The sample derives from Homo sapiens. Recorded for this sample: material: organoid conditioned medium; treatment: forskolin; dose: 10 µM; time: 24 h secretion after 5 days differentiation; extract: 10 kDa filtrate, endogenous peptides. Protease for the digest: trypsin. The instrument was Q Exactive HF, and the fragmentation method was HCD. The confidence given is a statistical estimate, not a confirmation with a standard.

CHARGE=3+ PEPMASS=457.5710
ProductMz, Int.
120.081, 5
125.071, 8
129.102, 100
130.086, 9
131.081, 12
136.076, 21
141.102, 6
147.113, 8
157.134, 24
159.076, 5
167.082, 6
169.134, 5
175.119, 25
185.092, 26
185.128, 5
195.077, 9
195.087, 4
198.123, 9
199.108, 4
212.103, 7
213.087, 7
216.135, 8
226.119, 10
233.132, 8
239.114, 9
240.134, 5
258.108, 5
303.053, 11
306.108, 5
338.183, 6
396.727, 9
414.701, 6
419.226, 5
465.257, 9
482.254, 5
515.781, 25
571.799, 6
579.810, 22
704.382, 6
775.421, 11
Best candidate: DPQTHANRIYR
Estimated probability: 99%
Also possible: none
Error: +4.4 ppm | Matched intensity: 38% | Cleavages seen: 7 of 10 | From protein: Heat shock protein HSP 90-alpha (HSP90AA1, P07900) | Position in protein: 680-690 | Specificity: one end was not made by the enzyme | Order not shown by the fragments: A6-I9
Peak labels:
- Y immonium, 136.076
- y1, 175.119
- a2, 185.092
- b2-H2O, 195.077
- b2, 213.087
- y2, 338.183
- y6(2+), 396.727
- y10(3+), 419.226
- y7(2+), 465.257
- y8(2+), 515.781
- y9(2+), 579.810
- y5-NH3, 704.382
- y6-NH3, 775.421